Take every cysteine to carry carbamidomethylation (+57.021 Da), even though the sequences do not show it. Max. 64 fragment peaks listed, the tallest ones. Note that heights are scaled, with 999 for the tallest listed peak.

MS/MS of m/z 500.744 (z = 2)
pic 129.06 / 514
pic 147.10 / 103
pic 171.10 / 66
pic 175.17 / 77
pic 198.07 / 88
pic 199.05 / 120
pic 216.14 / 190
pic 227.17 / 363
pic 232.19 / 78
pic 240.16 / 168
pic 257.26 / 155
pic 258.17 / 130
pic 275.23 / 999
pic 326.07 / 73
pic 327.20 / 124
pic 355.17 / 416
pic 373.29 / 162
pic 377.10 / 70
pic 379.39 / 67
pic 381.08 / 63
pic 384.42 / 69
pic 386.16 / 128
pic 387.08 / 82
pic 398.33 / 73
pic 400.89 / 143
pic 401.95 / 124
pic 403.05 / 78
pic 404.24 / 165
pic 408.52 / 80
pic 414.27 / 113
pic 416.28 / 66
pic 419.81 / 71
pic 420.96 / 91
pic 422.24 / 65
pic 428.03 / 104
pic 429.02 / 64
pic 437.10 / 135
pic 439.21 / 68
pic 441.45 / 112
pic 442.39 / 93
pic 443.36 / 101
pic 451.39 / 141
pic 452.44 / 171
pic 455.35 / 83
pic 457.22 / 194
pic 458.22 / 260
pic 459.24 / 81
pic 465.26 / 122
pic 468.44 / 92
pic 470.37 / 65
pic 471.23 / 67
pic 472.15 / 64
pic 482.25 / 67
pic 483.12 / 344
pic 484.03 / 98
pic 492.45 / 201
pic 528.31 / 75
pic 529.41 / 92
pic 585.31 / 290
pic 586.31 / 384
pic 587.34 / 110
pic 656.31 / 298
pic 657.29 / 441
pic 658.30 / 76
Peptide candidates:
  QQTGGAPEGR [0.99]
Mods: none
Formula: C39H65N15O16
Theoretical neutral mass: 999.4734 Da
Matched intensity: 15%
Backbone bonds with an ion: 6 of 9
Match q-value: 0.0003
Species: Homo sapiens
Ions assigned: 175.17 -> y1, 232.19 -> y2, 240.16 -> b2-NH3, 257.26 -> b2, 398.33 -> b4-NH3, 458.22 -> y4, 459.24 -> y4 isotope, 529.41 -> y5, 586.31 -> y6, 587.34 -> y6 isotope

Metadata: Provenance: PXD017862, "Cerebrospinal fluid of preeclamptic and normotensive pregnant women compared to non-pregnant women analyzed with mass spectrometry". Organism of origin: Homo sapiens. Sample conditions: material: cerebrospinal fluid; clinical group: preeclampsia. Digested with trypsin. Data were collected on Orbitrap Fusion Lumos. Fragment m/z values are accurate only to about 0.5.